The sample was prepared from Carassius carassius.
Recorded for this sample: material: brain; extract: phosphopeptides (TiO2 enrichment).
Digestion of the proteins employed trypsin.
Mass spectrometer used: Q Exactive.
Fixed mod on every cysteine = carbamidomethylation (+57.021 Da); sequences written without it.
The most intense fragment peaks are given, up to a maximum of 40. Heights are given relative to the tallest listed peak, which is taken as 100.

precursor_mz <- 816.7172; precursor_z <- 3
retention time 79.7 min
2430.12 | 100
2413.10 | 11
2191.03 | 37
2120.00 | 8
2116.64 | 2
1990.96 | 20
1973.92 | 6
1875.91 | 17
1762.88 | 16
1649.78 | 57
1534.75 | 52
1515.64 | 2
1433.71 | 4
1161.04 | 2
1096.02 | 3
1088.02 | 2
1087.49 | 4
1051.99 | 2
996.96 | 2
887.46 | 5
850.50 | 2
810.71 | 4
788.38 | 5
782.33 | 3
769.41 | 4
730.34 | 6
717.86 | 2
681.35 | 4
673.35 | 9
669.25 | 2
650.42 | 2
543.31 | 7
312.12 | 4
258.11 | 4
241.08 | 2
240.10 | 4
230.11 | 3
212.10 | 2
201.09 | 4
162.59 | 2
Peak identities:
673.35: y6
788.38: y7 +D
887.46: y8 +V
1433.71: y12
1534.75: y13 +T
1649.78: y14 +N(deam)
1762.88: y15 +L
1990.96: y17 +NN
2120.00: y18 +E
2191.03: y19 +A
1096.02: y19²⁺
258.11: b2 +QE
1973.92: y17-NH3
1051.99: y18-NH3²⁺
1087.49: y19-NH3²⁺
240.10: b2-H2O
241.08: b2-NH3
312.12: b3-NH3
669.25: b6-NH3
782.33: b7-NH3
230.11: a2
810.71: precursor-H2O³⁺
201.09: int EA
Top hit: QEAENNLN(deam)TFRQDVDEAALNR
Certainty: about even, 60%
Also possible: QEAENNLNTFRQ(deam)DVDEAALNR (less likely, 10%); QEAEN(deam)NLNTFRQDVDEAALNR (less likely, 10%); QEAENN(deam)LNTFRQDVDEAALNR (less likely, 10%)
Measured neutral mass: 2447.130 Da